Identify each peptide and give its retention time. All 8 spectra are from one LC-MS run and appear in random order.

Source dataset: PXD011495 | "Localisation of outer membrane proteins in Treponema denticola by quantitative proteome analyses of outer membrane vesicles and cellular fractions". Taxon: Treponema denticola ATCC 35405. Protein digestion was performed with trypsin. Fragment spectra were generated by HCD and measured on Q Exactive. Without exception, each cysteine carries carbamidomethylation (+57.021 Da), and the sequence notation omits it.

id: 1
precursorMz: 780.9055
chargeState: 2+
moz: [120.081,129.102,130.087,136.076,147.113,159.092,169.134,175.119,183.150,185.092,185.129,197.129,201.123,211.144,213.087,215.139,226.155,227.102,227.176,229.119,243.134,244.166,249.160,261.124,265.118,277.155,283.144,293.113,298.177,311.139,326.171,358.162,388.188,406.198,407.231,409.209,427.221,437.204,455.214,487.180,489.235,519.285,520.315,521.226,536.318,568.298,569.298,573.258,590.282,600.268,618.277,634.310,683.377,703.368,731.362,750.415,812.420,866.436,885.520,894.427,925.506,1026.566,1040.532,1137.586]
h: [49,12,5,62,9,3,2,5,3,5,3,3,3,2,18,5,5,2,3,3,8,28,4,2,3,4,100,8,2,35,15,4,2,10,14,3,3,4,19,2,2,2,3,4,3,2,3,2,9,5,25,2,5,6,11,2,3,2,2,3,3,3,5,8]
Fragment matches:
- 147.113: y1 +K
- 244.166: y2 +P
- 407.231: y3 +Y
- 520.315: y4 +I
- 683.377: y5 +Y
- 812.420: y6 +E
- 925.506: y7 +L
- 1040.532: y8 +D
- 1137.586: y9 +P
- 569.298: y9++
- 311.139: b2 +FY
- 129.102: y1-H2O
- 130.087: y1-NH3
- 226.155: y2-H2O
- 283.144: a2
- 183.150: internal LP-CO
- 185.092: internal PD-CO
- 201.123: internal DL-CO
- 211.144: internal LP
- 213.087: internal PD
- 215.139: internal LE-CO
- 229.119: internal DL
- 243.134: internal LE
- 249.160: internal YL-CO
- 261.124: internal YP
- 265.118: internal EY-CO
- 277.155: internal YL
- 293.113: internal EY
- 326.171: internal LPD
- 358.162: internal DLE
- 388.188: internal LEY-H2O
- 406.198: internal LEY
- 455.214: internal PDLE
- 489.235: internal YLPD
- 519.285: internal LEYI
- 521.226: internal DLEY
- 618.277: internal PDLEY
- 731.362: internal PDLEYI
- 120.081: imm(F)
- 136.076: imm(Y)
Assignment: FYLPDLEYIYPK (confident)
RT (min): 79.0

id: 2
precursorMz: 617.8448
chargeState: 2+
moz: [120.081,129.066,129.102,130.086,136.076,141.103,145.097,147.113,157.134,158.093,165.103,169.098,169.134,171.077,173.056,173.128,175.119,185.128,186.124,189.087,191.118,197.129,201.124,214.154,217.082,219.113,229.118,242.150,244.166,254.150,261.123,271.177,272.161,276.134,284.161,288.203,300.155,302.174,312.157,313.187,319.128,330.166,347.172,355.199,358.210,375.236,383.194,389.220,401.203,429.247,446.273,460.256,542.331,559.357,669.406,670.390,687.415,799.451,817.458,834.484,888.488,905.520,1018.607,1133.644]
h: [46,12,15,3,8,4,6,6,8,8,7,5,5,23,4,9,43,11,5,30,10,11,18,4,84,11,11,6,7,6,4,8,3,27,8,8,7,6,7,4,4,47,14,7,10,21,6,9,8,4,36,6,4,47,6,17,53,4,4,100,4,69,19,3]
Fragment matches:
- 175.119: y1 +R
- 288.203: y2 +L
- 375.236: y3 +S
- 446.273: y4 +A
- 559.357: y5 +L
- 687.415: y6 +Q
- 834.484: y7 +F
- 905.520: y8 +A
- 1018.607: y9 +L
- 217.082: b2 +TD
- 330.166: b3 +L
- 401.203: b4 +A
- 158.093: y1-NH3
- 271.177: y2-NH3
- 358.210: y3-NH3
- 429.247: y4-NH3
- 542.331: y5-NH3
- 669.406: y6-H2O
- 670.390: y6-NH3
- 817.458: y7-NH3
- 888.488: y8-NH3
- 312.157: b3-H2O
- 383.194: b4-H2O
- 189.087: a2
- 302.174: a3
- 157.134: internal LA-CO
- 173.128: internal SL-CO
- 185.128: internal LA
- 191.118: internal AF-CO
- 201.124: internal SL
- 214.154: internal QL-CO
- 219.113: internal AF
- 229.118: internal DL
- 242.150: internal QL
- 254.150: internal LAS-H2O
- 272.161: internal LAS
- 276.134: internal FQ
- 300.155: internal DLA
- 313.187: internal QLA
- 347.172: internal AFQ
- 389.220: internal FQL
- 460.256: internal LAFQ
- 120.081: imm(F)
Assignment: TDLAFQLASLR (confident)
RT (min): 76.1

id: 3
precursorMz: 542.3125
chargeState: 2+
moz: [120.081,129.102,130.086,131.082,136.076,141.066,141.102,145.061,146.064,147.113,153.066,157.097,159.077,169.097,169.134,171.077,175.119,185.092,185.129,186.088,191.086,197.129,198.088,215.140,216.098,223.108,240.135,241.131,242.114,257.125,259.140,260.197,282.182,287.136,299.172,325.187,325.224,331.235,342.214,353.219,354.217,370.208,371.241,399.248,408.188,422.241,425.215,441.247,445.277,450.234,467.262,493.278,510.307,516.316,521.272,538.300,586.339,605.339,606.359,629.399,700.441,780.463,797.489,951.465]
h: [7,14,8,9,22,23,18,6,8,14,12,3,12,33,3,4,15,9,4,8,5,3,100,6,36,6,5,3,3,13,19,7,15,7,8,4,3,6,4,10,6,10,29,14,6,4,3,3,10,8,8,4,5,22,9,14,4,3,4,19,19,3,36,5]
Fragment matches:
- 147.113: y1 +K
- 260.197: y2 +L
- 331.235: y3 +A
- 445.277: y4 +N
- 516.316: y5 +A
- 629.399: y6 +I
- 700.441: y7 +A
- 797.489: y8 +P
- 399.248: y8++
- 159.077: b2 +AS
- 216.098: b3 +G
- 287.136: b4 +A
- 129.102: y1-H2O
- 130.086: y1-NH3
- 780.463: y8-NH3
- 141.066: b2-H2O
- 198.088: b3-H2O
- 131.082: a2
- 259.140: a4
- 141.102: internal AP-CO
- 145.061: internal SG
- 169.097: internal AP
- 185.129: internal AI
- 186.088: internal AN
- 240.135: internal APA
- 257.125: internal ANA
- 282.182: internal PAI
- 299.172: internal IAN
- 353.219: internal APAI
- 370.208: internal AIAN
- 467.262: internal PAIAN
- 538.300: internal PAIANA
Assignment: ASGAPAIANALK (confident)
RT (min): 48.6

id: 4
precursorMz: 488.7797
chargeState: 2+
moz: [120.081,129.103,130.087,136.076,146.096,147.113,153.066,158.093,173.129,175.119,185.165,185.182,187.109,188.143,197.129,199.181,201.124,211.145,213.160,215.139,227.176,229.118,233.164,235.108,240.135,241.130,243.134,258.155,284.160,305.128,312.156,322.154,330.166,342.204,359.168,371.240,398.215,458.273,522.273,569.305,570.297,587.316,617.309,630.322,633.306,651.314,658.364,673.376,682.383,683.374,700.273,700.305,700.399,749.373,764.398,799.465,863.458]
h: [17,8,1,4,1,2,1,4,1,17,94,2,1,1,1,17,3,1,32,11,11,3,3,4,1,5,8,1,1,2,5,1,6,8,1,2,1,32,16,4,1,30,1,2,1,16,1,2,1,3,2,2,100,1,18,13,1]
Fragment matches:
- 175.119: y1 +R
- 322.154: y2 +M[Oxidation]
- 522.273: y4 +SL
- 651.314: y5 +E
- 764.398: y6 +L
- 213.160: b2 +LV
- 158.093: y1-NH3
- 258.155: y2-CH4SO
- 305.128: y2-NH3
- 371.240: y3-CH4SO
- 458.273: y4-CH4SO
- 587.316: y5-CH4SO
- 633.306: y5-H2O
- 700.399: y6-CH4SO
- 799.465: y7-CH4SO
- 185.165: a2
- 312.156: internal LES-H2O
- 330.166: internal LES
- 342.204: internal VLE
Assignment: LVLESLM[Oxidation]R (confident)
RT (min): 70.4

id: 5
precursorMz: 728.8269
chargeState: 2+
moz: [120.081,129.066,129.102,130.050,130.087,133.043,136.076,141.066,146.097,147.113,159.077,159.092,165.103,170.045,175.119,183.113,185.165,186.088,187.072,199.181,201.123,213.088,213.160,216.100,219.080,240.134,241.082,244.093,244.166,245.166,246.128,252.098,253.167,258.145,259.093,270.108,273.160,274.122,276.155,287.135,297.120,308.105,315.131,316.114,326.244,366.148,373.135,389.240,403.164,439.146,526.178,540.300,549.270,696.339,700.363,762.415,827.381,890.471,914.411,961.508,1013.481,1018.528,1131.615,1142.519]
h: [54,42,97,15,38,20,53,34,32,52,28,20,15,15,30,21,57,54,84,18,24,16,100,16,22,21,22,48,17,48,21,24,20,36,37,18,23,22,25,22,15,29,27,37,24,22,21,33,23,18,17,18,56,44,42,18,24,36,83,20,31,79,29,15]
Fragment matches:
- 147.113: y1 +K
- 276.155: y2 +E
- 389.240: y3 +L
- 549.270: y4 +C
- 696.339: y5 +F
- 827.381: y6 +M
- 914.411: y7 +S
- 1013.481: y8 +V
- 1142.519: y9 +E
- 129.066: b2 +AG
- 186.088: b3 +G
- 315.131: b4 +E
- 129.102: y1-H2O
- 130.087: y1-NH3
- 258.145: y2-H2O
- 297.120: b4-H2O
- 287.135: a4
- 244.093: internal GGE
- 316.114: internal GEE
- 366.148: internal SMF
- 373.135: internal GGEE
- 403.164: internal CLE
- 439.146: internal MFC
- 526.178: internal SMFC
- 120.081: imm(F)
- 133.043: imm(C(cam))
Assignment: AGGEEVSMFCLEK (confident)
RT (min): 64.1

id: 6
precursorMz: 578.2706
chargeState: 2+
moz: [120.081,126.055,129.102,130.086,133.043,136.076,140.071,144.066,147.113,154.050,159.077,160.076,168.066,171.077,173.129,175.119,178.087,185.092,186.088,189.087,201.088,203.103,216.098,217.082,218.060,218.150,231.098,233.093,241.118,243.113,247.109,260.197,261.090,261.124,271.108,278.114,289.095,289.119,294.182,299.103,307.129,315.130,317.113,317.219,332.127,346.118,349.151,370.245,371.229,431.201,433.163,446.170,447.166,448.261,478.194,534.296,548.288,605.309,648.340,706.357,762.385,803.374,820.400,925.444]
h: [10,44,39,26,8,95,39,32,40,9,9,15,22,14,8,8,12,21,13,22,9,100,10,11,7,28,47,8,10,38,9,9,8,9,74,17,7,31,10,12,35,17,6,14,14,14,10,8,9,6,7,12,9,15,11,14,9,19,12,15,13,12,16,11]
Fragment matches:
- 147.113: y1 +K
- 218.150: y2 +A
- 317.219: y3 +V
- 448.261: y4 +M
- 648.340: y6 +AE
- 762.385: y7 +N
- 925.444: y8 +Y
- 231.098: b2 +TE
- 129.102: y1-H2O
- 130.086: y1-NH3
- 203.103: a2
- 315.130: internal NAE
- 332.127: internal AEM
- 349.151: internal YNA
- 446.170: internal NAEM
- 478.194: internal EYNA
- 136.076: imm(Y)
Assignment: TEYNAEMVAK (confident)
RT (min): 36.0

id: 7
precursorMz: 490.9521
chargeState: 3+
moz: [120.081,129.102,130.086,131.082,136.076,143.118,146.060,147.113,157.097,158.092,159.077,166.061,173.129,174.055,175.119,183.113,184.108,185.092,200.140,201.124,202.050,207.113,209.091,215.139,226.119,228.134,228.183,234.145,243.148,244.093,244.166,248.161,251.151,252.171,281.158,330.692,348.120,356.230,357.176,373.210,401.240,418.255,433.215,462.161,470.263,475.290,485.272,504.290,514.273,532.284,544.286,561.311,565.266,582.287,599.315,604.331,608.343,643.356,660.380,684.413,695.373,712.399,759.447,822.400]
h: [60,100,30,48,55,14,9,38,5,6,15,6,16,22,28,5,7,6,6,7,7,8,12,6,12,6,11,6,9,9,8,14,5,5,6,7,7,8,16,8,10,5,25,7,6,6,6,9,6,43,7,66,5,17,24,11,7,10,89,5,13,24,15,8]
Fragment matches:
- 147.113: y1 +K
- 504.290: y4 +SNR
- 561.311: y5 +G
- 281.158: y5++
- 660.380: y6 +V
- 330.692: y6++
- 759.447: y7 +V
- 243.148: b2 +NK
- 356.230: b3 +I
- 485.272: b4 +E
- 599.315: b5 +N
- 712.399: b6 +L
- 129.102: y1-H2O
- 130.086: y1-NH3
- 544.286: y5-NH3
- 643.356: y6-NH3
- 226.119: b2-NH3
- 582.287: b5-NH3
- 695.373: b6-NH3
- 357.176: internal IEN
- 470.263: internal IENL
Assignment: NKIENLVVGSNRK (confident)
RT (min): 36.8

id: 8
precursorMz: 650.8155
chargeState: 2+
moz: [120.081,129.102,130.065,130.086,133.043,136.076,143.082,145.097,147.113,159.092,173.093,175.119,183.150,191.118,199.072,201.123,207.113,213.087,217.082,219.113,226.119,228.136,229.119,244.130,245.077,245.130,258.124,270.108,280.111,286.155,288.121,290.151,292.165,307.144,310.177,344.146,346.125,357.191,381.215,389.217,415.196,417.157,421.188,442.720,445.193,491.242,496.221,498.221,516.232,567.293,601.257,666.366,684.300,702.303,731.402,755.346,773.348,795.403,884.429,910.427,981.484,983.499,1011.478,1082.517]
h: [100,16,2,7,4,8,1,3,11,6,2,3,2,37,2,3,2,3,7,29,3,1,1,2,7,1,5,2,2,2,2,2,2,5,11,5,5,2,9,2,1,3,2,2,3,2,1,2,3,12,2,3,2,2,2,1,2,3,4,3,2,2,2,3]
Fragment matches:
- 147.113: y1 +K
- 310.177: y2 +Y
- 381.215: y3 +A
- 567.293: y4 +W
- 666.366: y5 +V
- 795.403: y6 +E
- 910.427: y7 +D
- 1011.478: y8 +T
- 1082.517: y9 +A
- 219.113: b2 +FA
- 290.151: b3 +A
- 129.102: y1-H2O
- 130.086: y1-NH3
- 292.165: y2-H2O
- 191.118: a2
- 143.082: internal AA
- 145.097: internal AT-CO
- 173.093: internal AT
- 199.072: internal TD-H2O
- 201.123: internal EV-CO
- 217.082: internal TD
- 226.119: internal AAT-H2O
- 229.119: internal EV
- 244.130: internal AAT
- 245.077: internal DE
- 258.124: internal WA
- 270.108: internal ATD-H2O
- 286.155: internal VW
- 288.121: internal ATD
- 344.146: internal DEV
- 346.125: internal TDE
- 357.191: internal VWA
- 415.196: internal EVW
- 421.188: internal WAY
- 445.193: internal TDEV
- 120.081: imm(F)
- 136.076: imm(Y)
- 159.092: imm(W)
Assignment: FAATDEVWAYK (confident)
RT (min): 63.4